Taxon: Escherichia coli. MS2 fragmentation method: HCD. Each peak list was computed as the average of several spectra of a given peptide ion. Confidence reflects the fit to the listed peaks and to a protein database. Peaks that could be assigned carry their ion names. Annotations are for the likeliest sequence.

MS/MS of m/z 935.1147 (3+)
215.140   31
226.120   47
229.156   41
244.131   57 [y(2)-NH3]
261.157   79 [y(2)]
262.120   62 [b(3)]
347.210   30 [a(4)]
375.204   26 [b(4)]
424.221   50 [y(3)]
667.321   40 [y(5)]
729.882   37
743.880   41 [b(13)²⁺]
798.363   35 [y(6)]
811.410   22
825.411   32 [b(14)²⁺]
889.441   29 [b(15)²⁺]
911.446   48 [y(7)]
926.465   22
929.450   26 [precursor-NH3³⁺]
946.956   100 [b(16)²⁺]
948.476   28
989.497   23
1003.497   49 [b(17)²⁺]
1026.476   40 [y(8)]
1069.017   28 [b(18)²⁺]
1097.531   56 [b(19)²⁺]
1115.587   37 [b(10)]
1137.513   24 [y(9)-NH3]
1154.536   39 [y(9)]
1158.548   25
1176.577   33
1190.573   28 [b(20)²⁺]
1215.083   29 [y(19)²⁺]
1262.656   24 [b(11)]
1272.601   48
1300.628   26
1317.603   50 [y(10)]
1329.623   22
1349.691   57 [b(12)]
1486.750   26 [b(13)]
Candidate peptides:
1) GFGLLQLDRDFSHYQDIMGWYNK: 0.99
Modified residues: none; Elemental formula: C129H183N33O36S; Intensity explained: 74%; Cleavages seen: 14 of 22; Source protein: Glucans biosynthesis protein D (mdoD, P40120); Residues the ladder does not order: G1-G3, L5-D10, N22-K23